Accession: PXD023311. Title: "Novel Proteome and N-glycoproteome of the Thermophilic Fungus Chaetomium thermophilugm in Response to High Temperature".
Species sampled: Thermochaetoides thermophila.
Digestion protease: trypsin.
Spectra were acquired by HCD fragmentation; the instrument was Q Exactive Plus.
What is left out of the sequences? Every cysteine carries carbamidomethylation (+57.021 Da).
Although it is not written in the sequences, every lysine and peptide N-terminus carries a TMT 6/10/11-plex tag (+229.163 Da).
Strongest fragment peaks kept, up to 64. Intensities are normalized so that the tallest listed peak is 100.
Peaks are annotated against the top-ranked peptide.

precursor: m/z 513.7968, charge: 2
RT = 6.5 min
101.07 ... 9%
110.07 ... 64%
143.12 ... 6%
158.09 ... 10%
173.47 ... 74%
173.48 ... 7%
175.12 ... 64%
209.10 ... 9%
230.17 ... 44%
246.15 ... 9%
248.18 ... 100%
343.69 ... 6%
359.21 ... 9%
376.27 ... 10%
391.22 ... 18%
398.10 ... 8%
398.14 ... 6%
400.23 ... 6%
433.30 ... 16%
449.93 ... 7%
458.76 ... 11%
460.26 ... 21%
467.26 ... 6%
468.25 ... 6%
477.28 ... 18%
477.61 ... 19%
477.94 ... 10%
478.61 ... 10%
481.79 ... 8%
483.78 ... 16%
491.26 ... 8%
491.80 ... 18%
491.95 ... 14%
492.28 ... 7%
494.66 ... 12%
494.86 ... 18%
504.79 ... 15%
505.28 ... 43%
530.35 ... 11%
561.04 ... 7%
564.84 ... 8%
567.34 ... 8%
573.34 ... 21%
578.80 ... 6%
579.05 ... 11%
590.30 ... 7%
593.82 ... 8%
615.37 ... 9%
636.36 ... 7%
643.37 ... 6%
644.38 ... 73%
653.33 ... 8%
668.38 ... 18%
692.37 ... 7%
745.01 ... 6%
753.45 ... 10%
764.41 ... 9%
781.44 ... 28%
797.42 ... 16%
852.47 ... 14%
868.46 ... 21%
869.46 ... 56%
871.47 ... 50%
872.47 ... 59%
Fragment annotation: b(4) (644.38) | imm H (110.07) | y(1) (175.12) | cleaved tag (230.17) | prec-NH3++ (505.28) | b(5) (781.44) | b(2) (460.26) | b(3) (573.34) | y(6) (668.38) | b(5)++ (391.22) | prec-H2O++ (504.79) | b(6) (852.47) | a(5) (753.45) | y(1)-NH3 (158.09) | y(2) (246.15) | b(1) (359.21) | y(5) (567.34)
Ranking:
  ETIAHAR (98%)
Modified residues: only the fixed ones; Chemical formula: C41[13C]4H76N13[15N]O13; Error: -3.0 ppm; Explained intensity: 38%; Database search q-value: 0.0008; Source protein: Threonine aldolase-like protein (CTHT_0056570, G0SCA9); Protein positions: 255-261; Order not fixed by the main ion series: none